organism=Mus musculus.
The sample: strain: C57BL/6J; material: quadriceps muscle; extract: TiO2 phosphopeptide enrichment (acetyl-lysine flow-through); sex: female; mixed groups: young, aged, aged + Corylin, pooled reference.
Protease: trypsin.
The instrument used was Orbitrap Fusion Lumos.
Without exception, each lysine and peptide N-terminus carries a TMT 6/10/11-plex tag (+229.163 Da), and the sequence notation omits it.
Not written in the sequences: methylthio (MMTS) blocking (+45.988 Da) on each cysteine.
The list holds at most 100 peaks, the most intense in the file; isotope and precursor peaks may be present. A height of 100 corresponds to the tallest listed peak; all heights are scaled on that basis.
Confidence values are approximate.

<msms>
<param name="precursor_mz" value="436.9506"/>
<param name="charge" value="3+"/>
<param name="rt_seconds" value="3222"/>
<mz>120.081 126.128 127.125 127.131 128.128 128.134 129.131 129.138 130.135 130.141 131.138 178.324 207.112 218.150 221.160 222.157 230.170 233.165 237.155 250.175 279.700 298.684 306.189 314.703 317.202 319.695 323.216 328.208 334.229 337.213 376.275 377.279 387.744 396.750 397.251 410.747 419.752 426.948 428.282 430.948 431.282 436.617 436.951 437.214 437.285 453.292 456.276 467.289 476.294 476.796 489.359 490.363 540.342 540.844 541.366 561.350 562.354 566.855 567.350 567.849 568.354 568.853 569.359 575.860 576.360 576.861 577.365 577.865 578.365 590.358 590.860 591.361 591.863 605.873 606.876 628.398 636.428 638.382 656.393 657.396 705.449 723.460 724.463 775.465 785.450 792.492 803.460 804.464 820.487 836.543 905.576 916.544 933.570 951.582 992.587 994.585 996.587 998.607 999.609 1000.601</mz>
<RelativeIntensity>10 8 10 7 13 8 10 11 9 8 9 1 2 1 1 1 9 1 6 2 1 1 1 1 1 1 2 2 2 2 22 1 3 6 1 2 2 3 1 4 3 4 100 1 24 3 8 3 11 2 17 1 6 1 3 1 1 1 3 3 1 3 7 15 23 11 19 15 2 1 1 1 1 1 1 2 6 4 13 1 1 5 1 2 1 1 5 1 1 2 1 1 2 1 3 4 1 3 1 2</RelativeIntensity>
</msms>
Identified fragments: y1 +K = 376.275; y2 +L = 489.359; y3 +F = 636.428; y4 +S = 723.460; y5 +L = 836.543; b1 +S = 317.202; b2²⁺ +R = 237.155; b4²⁺ +LS = 337.213; b5 +F = 820.487; b5²⁺ = 410.747; b6 +L = 933.570; b6²⁺ = 467.289; y4-H2O = 705.449; b2-NH3 = 456.276; b3-NH3 = 569.359; b4-NH3 = 656.393; b4-H2O²⁺ = 328.208; b5-NH3 = 803.460; b6-NH3 = 916.544; a5 = 792.492; a6 = 905.576; precursor-H2O³⁺ = 430.948; precursor³⁺ = 436.951; immonium F = 120.081; cleaved tag = 230.170; reporter ion = 126.128; reporter ion = 127.125; reporter ion = 127.131; reporter ion = 128.128; reporter ion = 128.134; reporter ion = 129.131; reporter ion = 129.138; reporter ion = 130.135; reporter ion = 130.141; reporter ion = 131.138; y1 M+1 = 377.279; precursor-H2O³⁺ M+1 = 431.282; precursor³⁺ M+1 = 437.285; y2 M+1 = 490.363; b4-NH3 M+1 = 657.396; y4 M+1 = 724.463; b5-NH3 M+1 = 804.464
Best candidate: SRLSFLK (confidence 0.99)
PTMs: only the fixed ones
Elemental formula: C55[13C]8H107N13[15N]2O14
Theoretical neutral mass: 1307.8331 Da
Error: -2.4 ppm
Bond coverage: 6 of 6
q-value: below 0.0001
Source protein: Junctophilin-2 (Jph2, Q9ET78)
Precursor neutral mass: 1307.830 Da